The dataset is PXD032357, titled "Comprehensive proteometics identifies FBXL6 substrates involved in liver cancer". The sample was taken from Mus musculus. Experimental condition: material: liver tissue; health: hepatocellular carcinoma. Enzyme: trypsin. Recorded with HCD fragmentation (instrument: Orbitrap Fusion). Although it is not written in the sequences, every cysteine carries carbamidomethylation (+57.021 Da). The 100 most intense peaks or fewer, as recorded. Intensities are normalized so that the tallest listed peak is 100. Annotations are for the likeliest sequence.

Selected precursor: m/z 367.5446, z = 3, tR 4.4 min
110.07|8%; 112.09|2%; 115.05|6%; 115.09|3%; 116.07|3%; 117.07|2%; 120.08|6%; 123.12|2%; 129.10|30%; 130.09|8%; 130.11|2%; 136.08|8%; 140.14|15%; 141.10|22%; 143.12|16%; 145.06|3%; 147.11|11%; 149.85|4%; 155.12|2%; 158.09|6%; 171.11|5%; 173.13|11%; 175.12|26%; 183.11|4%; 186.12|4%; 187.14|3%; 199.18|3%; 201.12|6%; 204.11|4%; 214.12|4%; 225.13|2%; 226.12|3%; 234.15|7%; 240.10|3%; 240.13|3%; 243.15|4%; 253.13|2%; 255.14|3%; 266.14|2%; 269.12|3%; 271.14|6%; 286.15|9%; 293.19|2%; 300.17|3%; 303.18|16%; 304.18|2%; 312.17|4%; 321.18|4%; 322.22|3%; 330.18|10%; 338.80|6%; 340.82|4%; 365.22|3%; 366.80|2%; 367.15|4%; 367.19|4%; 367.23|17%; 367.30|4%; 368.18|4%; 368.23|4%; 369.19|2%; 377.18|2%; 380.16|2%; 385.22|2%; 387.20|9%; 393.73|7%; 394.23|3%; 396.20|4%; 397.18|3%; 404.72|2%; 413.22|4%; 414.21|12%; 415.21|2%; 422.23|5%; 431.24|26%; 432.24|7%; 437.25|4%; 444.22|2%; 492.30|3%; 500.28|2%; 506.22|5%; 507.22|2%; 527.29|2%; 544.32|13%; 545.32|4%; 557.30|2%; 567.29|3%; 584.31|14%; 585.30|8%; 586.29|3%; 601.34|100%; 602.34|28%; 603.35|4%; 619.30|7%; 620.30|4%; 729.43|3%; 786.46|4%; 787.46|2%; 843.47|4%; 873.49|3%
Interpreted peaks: y1 +R at 175.12 | y2 +Q at 303.18 | y3 +Q at 431.24 | y4 +L at 544.32 | y5 +G at 601.34 | y6 +K(+114.04) at 843.47 | b2 +LS at 201.12 | b4 +GK(+114.04) at 500.28 | b5 +G at 557.30 | y1-NH3 at 158.09 | y2-NH3 at 286.15 | y3-H2O at 413.22 | y3-NH3 at 414.21 | y4-NH3 at 527.29 | y5-NH3 at 584.31 | b2-H2O at 183.11 | b3-H2O at 240.13 | a2 at 173.13 | int. SG-CO at 117.07 | int. GL-CO at 143.12 | int. SG at 145.06 | int. GL at 171.11 | int. GK(+114.04) at 300.17 | int. SGK(+114.04)-H2O at 369.19 | int. SGK(+114.04) at 387.20 | immonium R-NH3 at 112.09 | y2 isotope at 304.18 | y3-NH3 isotope at 415.21 | y3 isotope at 432.24 | y4 isotope at 545.32 | y5 isotope at 602.34 | y5 2nd isotope at 603.35
Peptide call: LSGK(+114.04)GLQQR (almost certain)
PTMs: a diglycine remnant of ubiquitin on K4; Precursor error: +2.0 ppm; Backbone bonds with an ion: 7 of 8; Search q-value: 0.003; Source protein: FERM, ARHGEF and pleckstrin domain-containing protein 1 (Farp1, F8VPU2); Protein positions: 772-780; Species: Mus musculus; Precursor neutral mass: 1099.612 Da; Order taken from the database: L1-S2